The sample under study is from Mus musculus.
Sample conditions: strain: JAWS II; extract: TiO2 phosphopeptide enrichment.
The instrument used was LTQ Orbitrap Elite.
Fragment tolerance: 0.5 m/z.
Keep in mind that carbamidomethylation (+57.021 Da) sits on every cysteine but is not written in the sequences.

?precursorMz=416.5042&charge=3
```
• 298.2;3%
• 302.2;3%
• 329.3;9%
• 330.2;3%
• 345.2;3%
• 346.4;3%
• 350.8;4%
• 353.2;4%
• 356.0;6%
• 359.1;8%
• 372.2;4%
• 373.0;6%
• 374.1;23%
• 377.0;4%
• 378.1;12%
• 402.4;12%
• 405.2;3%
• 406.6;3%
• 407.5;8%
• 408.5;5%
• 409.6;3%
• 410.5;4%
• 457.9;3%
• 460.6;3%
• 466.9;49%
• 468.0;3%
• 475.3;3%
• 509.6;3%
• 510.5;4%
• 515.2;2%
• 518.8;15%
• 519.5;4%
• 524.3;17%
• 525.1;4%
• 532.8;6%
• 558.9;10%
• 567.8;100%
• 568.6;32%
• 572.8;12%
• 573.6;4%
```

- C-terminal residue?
  R (arginine).

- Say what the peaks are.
  y8-98(2+) (518.8) | y8-18(2+) (558.9) | y8(2+) (567.8)

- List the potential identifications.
  IDWS(ph)ARPS(ph)R
Certainty: 0.90

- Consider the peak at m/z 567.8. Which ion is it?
  The ion y8(2+) gives the peak at m/z 567.8; it corresponds to the last 8 residues (DWSARPSR), charge 2+.

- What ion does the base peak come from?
  m/z 567.8: y8(2+), the last 8 residues (DWSARPSR), charge 2+.

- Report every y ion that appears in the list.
  y8.